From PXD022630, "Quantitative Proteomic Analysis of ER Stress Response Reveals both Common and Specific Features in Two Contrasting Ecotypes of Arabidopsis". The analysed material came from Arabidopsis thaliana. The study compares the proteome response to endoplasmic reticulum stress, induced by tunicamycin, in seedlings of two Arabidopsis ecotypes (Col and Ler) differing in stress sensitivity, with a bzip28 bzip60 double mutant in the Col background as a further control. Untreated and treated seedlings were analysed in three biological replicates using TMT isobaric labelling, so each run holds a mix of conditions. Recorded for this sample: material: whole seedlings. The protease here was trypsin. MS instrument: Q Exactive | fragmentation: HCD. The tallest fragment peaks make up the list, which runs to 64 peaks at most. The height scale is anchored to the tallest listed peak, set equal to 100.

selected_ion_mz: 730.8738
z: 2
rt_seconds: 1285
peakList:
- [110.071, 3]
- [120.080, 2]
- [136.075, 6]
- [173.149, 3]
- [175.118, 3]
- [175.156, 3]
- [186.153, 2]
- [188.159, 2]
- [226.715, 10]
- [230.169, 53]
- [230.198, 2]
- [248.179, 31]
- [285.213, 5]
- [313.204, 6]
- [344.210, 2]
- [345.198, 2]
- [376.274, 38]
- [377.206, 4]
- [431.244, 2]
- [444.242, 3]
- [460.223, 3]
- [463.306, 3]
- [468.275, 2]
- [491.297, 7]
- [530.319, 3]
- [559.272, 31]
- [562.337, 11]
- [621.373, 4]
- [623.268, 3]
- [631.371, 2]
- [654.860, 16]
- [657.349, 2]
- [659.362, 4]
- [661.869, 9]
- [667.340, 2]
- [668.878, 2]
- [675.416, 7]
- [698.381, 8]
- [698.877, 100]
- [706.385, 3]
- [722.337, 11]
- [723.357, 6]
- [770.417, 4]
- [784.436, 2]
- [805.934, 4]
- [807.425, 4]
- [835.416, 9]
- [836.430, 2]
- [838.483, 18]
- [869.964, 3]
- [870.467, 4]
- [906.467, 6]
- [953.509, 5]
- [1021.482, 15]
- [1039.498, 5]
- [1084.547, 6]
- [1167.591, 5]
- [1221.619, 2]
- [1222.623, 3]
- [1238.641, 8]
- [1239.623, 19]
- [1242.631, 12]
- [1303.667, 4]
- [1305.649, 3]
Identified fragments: 136.075 [immonium Y]; 230.169 [intact tag]; 376.274 [y1]; 377.206 [b1]; 444.242 [b2-CH4SO]; 491.297 [y2]; 559.272 [b3-CH4SO]; 562.337 [y3]; 623.268 [b3]; 675.416 [y4]; 698.877 [prec-CH4SO++]; 722.337 [b4-CH4SO]; 835.416 [b5-CH4SO]; 836.430 [b5-CH4SO 13C]; 838.483 [y5]; 906.467 [b6-CH4SO]; 953.509 [y6]; 1021.482 [b7-CH4SO]; 1084.547 [y7]
Possible peptides:
1. [TMT6plex]-M[Oxidation]MDYLADK[TMT6plex] | 0.99
Formula: C58[13C]8H107N11[15N]2O19S2
Calculated monoisotopic mass: 1459.7457 Da
Precursor error: -8.6 ppm
Share of listed intensity explained: 59%
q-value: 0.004
Precursor neutral mass: 1459.733 Da
Cleavage: one end was not made by the enzyme
Stretches of unproven order: none